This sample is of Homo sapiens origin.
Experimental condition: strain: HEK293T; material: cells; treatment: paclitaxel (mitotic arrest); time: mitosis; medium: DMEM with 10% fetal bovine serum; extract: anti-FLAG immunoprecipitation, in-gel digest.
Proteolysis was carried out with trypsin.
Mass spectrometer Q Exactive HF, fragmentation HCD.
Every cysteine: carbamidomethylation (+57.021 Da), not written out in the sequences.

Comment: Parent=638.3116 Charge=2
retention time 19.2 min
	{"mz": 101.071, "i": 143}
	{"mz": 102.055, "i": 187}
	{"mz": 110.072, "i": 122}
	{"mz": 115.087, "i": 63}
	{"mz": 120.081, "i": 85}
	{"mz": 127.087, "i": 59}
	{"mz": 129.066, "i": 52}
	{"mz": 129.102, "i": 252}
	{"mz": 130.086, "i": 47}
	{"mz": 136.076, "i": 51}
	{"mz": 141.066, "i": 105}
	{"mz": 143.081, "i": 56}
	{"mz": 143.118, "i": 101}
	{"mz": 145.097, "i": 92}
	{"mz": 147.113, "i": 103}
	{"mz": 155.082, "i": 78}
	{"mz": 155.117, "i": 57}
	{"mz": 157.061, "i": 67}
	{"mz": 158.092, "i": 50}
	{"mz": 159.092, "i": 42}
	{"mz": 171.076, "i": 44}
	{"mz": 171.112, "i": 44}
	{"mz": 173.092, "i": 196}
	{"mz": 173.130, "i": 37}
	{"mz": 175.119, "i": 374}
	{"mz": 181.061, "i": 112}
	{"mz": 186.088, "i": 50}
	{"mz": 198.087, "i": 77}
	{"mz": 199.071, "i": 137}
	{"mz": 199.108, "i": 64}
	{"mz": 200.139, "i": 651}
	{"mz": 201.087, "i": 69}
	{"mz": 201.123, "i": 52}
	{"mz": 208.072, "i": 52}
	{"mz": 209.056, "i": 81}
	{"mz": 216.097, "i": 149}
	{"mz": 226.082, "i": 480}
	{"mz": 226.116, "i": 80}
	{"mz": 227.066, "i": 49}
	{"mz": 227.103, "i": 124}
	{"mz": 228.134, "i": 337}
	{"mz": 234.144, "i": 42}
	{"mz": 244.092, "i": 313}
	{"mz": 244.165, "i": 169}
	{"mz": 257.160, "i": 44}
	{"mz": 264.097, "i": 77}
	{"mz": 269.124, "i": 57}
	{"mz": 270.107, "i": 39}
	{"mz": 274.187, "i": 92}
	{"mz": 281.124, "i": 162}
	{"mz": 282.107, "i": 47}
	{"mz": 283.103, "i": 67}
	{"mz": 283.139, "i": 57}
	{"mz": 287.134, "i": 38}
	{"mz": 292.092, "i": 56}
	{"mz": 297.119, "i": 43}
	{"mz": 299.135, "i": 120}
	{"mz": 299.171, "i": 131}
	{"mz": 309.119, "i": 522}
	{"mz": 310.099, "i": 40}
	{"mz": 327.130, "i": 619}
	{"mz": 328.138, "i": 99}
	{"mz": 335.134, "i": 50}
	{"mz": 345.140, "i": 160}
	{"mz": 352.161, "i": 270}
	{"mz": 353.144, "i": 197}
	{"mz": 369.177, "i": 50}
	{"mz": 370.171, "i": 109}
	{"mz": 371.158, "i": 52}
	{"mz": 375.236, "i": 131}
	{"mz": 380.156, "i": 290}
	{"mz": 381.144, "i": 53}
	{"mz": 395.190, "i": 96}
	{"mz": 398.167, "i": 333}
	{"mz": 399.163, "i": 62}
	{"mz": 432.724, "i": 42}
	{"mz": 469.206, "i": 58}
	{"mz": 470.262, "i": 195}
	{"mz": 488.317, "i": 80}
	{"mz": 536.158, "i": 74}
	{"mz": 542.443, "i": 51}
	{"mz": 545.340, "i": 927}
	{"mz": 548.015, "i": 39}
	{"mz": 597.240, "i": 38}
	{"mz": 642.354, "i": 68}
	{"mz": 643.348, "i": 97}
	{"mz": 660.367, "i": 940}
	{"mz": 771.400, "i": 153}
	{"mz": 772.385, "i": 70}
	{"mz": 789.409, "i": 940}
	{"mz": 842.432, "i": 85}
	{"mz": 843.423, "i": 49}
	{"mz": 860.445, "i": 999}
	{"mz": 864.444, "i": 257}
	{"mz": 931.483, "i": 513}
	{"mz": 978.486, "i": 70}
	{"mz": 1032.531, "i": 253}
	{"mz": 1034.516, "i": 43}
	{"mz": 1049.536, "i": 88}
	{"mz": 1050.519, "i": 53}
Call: ENTAAEN[+0.9840]GLTVR
Posterior probability: 99%
PTMs: deamidation on N7
Formula: C51H86N16O22
Calculated mass: 1274.6103 Da
Precursor error: -1.3 ppm
Cleavages seen: 10 of 11
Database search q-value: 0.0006
Protein: General transcription factor 3C polypeptide 1 (GTF3C1, Q12789)
Observed mass: 1274.609 Da
Order taken from the database: E1-N2
Identified fragments: 102.055 (a(1)), 115.087 (internal-AA-CO), 143.081 (internal-AA), 143.118 (internal-GL-CO), 145.097 (internal-TA-CO), 155.082 (internal-TA-H2O), 158.092 (y(1)-NH3), 171.112 (internal-GL), 173.092 (internal-TA), 173.130 (internal-TV-CO), 175.119 (y(1)), 201.087 (internal-AE), 201.123 (internal-TV), 216.097 (a(2)), 226.082 (b(2)-H2O), 227.066 (b(2)-NH3), 244.092 (b(2)), 257.160 (y(2)-NH3), 269.124 (internal-NTA-H2O), 274.187 (y(2)), 287.134 (internal-NTA), 327.130 (b(3)-H2O), 345.140 (b(3)), 375.236 (y(3)), 398.167 (b(4)-H2O), 469.206 (b(5)-H2O), 488.317 (y(4)), 545.340 (y(5)), 642.354 (y(6)-H2O), 660.367 (y(6)), 771.400 (y(7)-H2O), 772.385 (y(7)-NH3), 789.409 (y(7)), 842.432 (y(8)-H2O), 843.423 (y(8)-NH3), 860.445 (y(8)), 931.483 (y(9)), 1032.531 (y(10))